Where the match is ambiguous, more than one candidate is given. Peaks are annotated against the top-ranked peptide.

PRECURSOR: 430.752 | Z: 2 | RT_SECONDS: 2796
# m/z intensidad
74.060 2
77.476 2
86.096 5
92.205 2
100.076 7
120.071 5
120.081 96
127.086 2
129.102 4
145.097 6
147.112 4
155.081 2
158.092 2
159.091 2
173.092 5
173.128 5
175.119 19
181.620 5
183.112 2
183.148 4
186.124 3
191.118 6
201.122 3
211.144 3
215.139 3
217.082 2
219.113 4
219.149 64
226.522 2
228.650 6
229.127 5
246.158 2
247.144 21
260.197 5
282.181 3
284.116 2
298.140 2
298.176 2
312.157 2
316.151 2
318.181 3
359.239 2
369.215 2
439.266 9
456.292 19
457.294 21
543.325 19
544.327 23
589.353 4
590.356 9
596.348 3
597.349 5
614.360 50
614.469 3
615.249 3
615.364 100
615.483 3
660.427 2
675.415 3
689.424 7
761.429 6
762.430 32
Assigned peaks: 175.119 y1; 246.158 y2; 359.239 y3; 456.292 y4; 228.650 y4++; 543.325 y5; 614.360 y6; 761.429 y7; 247.144 b2; 318.181 b3; 158.092 y1-NH3; 229.127 y2-NH3; 439.266 y4-NH3; 596.348 y6-H2O; 219.149 a2; 183.148 internal PL-CO; 191.118 internal FA-CO; 211.144 internal PL; 219.113 internal FA; 282.181 internal PLA; 298.176 internal SPL; 369.215 internal ASPL; 86.096 imm(L/I); 120.081 imm(F)
First choice: VFASPLAR
How sure: 99%
PTMs: none
Elemental formula: C40H65N11O10
Share of listed intensity explained: 55%
Bond coverage: 7 of 7
Measured neutral mass: 859.489 Da

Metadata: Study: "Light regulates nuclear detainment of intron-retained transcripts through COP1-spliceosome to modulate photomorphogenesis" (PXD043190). Sample species: Arabidopsis thaliana. Conditions of this sample: genotype: DCS2 overexpression (YFP tag); treatment: immunoprecipitation bait DCS2 (YFP tag). Digestion enzyme: trypsin. The mass spectrometer used was Orbitrap Fusion, with HCD as the fragmentation method.